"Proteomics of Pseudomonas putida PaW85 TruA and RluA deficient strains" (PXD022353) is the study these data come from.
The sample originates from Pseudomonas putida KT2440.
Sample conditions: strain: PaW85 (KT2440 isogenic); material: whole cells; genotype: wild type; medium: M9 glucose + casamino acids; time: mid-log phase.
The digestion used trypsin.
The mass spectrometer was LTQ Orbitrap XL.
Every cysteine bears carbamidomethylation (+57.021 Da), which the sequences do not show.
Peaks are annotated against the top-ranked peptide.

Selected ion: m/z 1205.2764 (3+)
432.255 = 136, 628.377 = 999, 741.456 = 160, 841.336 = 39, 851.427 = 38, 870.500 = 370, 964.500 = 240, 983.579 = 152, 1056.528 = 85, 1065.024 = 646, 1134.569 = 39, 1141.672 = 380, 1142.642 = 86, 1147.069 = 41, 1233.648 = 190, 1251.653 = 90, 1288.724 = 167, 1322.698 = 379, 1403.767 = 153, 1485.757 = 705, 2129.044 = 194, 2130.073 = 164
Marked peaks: y6 (628.377), b14 (1485.757), y21^2+ (1065.024), y11 (1141.672), b13 (1322.698), y8 (870.500), b9 (964.500), y21 (2129.044), b12-H2O (1233.648), y12 (1288.724), y7 (741.456), y13 (1403.767), y9 (983.579), y4 (432.255), b12 (1251.653), y21-NH3^2+ (1056.528), b11-H2O (1134.569), b8 (851.427)
Proposed peptide: VHSDGIELLSTVAYPEGGGQEADFGTIELPVGTVR
Conf.: highly likely
Modified residues: none
Formula: C159H249N41O55
Share of listed intensity explained: 94%
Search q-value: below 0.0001
Measured neutral mass: 3612.807 Da